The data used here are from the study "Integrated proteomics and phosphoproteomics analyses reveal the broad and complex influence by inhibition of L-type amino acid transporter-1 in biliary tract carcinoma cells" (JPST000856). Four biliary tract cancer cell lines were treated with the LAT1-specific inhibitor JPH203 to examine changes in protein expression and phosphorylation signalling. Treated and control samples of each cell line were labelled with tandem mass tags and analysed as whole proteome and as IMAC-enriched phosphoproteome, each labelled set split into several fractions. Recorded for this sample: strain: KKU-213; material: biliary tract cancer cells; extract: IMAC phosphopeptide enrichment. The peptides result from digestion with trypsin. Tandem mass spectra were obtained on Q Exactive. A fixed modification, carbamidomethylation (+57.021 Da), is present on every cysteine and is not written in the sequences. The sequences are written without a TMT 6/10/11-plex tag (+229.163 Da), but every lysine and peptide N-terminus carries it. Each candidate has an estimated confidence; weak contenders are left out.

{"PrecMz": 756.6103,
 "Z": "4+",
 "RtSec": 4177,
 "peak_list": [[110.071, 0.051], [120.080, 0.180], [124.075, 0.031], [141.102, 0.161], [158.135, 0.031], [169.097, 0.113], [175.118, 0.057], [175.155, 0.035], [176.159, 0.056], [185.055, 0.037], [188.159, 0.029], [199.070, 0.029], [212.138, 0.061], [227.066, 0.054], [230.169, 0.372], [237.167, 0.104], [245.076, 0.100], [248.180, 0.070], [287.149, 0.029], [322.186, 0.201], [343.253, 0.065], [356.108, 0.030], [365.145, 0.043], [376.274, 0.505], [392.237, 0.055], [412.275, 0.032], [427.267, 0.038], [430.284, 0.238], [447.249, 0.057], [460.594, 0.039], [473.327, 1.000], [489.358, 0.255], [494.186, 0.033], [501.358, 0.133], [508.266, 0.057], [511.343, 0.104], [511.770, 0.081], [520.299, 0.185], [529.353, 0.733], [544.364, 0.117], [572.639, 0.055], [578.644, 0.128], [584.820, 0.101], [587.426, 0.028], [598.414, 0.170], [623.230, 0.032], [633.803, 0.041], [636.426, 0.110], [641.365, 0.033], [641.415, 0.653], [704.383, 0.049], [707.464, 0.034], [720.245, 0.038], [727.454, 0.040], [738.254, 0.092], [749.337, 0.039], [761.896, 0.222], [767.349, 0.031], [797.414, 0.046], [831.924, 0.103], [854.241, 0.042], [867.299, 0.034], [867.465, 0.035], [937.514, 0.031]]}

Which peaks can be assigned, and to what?
376.274 [y1 +K], 489.358 [y2 +I], 636.426 [y3 +F], 707.464 [y4 +A], 937.514 [y6 +DD], 587.426 [b1 +K], 427.267 [b3²⁺ +HE], 520.299 [b5²⁺ +AD], 584.820 [b6²⁺ +E], 641.365 [b7²⁺ +L], 704.383 [b9-H3PO4²⁺], 761.896 [b10-H3PO4²⁺], 797.414 [b11-H3PO4²⁺], 110.071 [Imm-H], 120.080 [Imm-F], 230.169 [tag ion]

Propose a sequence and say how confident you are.
- KHEADELS(ph)GDAS(ph)VEDDAFIK | 99%

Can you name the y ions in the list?
y1, y2, y3, y4 and y6.

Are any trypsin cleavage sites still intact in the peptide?
Total missed: 1 (after K1).